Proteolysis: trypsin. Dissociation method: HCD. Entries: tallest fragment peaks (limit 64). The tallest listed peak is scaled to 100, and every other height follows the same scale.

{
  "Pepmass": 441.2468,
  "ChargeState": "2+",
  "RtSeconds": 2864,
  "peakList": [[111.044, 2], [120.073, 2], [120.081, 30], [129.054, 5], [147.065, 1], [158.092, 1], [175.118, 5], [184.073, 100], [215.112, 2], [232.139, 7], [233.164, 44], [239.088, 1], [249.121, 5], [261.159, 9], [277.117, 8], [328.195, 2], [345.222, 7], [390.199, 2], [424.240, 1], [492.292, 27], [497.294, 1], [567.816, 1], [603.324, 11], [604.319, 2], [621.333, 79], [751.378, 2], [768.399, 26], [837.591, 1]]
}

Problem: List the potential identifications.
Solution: LFQ[Deamidated]FIGR [confident]

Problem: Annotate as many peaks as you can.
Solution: 175.118 y1, 232.139 y2, 345.222 y3, 492.292 y4, 621.333 y5, 768.399 y6, 261.159 b2, 390.199 b3, 158.092 y1-17, 215.112 y2-17, 328.195 y3-17, 751.378 y6-17, 233.164 a2, 249.121 internal FQ[Deamidated]-28, 277.117 internal FQ[Deamidated], 120.081 immonium F

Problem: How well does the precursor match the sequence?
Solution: Theoretical m/z = 441.2476, thus error = -1.9 ppm.

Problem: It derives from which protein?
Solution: Vacuolar protein sorting-associated protein 18 homolog (VPS18, Q9P253), residues 228 to 234.

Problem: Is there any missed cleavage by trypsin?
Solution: Zero missed sites.